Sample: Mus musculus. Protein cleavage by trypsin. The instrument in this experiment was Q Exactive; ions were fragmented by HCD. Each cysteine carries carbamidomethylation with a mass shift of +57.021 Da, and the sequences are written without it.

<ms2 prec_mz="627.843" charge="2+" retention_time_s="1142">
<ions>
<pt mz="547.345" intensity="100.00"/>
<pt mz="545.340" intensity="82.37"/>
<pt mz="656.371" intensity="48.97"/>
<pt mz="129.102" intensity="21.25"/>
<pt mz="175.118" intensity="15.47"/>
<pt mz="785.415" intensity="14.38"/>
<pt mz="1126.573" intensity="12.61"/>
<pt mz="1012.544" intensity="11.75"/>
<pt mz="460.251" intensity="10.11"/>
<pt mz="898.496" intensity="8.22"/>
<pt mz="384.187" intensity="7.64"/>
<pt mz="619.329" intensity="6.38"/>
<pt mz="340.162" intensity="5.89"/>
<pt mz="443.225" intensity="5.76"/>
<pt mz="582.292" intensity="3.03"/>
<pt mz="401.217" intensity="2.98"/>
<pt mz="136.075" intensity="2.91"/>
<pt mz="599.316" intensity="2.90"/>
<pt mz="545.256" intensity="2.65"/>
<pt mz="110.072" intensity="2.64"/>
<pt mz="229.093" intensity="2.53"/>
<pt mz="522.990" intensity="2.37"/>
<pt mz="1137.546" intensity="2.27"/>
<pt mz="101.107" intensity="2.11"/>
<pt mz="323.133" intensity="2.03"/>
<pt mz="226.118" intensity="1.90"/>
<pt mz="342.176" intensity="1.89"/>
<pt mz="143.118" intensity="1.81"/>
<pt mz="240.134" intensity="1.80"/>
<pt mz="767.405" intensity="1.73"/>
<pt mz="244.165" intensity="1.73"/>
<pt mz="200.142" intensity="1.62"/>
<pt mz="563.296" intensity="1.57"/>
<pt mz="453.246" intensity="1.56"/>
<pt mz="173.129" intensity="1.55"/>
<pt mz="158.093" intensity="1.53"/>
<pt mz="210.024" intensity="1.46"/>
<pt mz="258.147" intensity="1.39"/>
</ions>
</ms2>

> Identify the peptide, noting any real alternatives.
KNNLEPVPSTR (prob. 0.99)

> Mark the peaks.
175.12 is y1, 460.25 is y4, 656.37 is y6, 785.42 is y7, 898.50 is y8, 1012.54 is y9, 1126.57 is y10, 599.32 is b5, 158.09 is y1-NH3, 443.23 is y4-NH3, 767.41 is y7-H2O, 226.12 is b2-NH3, 340.16 is b3-NH3, 453.25 is b4-NH3, 582.29 is b5-NH3, 101.11 is a1, 619.33 is precursor-NH3^2, 342.18 is int. NNL

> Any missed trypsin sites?
1: after K1.